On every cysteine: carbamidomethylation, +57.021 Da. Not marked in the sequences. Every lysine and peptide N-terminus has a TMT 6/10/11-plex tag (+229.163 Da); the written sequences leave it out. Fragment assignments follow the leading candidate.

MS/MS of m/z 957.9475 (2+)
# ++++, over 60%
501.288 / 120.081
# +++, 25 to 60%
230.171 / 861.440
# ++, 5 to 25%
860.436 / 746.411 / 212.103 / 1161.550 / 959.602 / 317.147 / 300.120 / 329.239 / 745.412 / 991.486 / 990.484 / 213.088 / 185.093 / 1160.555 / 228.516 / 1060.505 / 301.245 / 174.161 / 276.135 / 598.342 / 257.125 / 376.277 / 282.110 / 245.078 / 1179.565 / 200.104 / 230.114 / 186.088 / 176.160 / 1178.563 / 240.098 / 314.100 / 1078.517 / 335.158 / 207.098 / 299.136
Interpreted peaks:
- y2, 207.098
- y3, 335.158
- b1, 329.239
- b3, 501.288
- b4, 598.342
- b5, 745.412
- b6, 860.436
- y3-H2O, 317.147
- a1, 301.245
- int(DP-CO), 185.093
- int(QG), 186.088
- int(AQ), 200.104
- int(QT-H2O), 212.103
- int(DP), 213.088
- int(QT), 230.114
- int(DE), 245.078
- int(QGA), 257.125
- int(FQ), 276.135
- immonium F, 120.081
- intact tag, 230.171
Proposed sequence: VGDPFDESTFQGAQTS, 90%
Modifications: only the fixed ones
Chemical formula: C80[13C]4H124N19[15N]O31
Share of listed intensity explained: 64%
Bonds covered: 7 of 15
Taxon: Saccharomyces cerevisiae
Neutral mass: 1913.880 Da
Order not shown by the fragments: G2-D3, E7-A13, T15-S16

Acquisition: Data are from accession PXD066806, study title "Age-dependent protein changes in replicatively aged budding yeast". The sample is from Saccharomyces cerevisiae. Proteins were digested with trypsin. The mass spectrometer used for acquisition was Q Exactive.